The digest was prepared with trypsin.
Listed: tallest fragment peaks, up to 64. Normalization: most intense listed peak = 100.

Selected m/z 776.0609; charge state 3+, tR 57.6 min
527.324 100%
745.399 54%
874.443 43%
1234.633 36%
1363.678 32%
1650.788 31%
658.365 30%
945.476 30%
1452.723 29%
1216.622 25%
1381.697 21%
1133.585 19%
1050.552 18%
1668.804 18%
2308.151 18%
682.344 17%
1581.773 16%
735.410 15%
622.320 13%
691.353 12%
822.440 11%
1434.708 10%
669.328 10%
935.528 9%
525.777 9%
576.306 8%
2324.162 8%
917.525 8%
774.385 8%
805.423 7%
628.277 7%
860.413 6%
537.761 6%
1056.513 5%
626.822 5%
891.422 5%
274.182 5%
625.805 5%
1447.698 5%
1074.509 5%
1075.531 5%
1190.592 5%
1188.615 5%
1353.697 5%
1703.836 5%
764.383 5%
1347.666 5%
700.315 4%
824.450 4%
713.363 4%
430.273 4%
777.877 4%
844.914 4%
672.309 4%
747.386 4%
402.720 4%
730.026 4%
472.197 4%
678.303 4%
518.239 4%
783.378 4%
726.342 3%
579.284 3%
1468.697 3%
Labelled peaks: y2 +VR at 274.182, y4 +GV at 430.273, y5 +P at 527.324, y6 +M at 658.365, y7 +S at 745.399, y8 +E at 874.443, y9 +A at 945.476, y10 +E at 1074.509, y10²⁺ at 537.761, b6 at 622.320, b7 +L at 735.410, b8 +S at 822.440, b9 +I at 935.528, b10 +D at 1050.552, b10²⁺ at 525.777, b11²⁺ +T at 576.306, b12²⁺ +T at 626.822, b13 +E at 1381.697, b13²⁺ at 691.353, b14 +A at 1452.723, b15 +E at 1581.773, b16 +S at 1668.804, y10-H2O at 1056.513, y11-H2O²⁺ at 579.284, b8-NH3 at 805.423, b8-H2O²⁺ at 402.720, b9-H2O at 917.525, b11-H2O at 1133.585, b12-H2O at 1234.633, b13-H2O at 1363.678, b13-H2O²⁺ at 682.344, b14-H2O at 1434.708, b16-H2O at 1650.788, b17-H2O²⁺ at 891.422, a13 at 1353.697
ID: VSHANILSIDTTEAESMPGVVR
Probability correct: 99%
Elemental formula: C98H164N28O35S
Residues the ladder does not order: V1-I6, G19-V20, V21-R22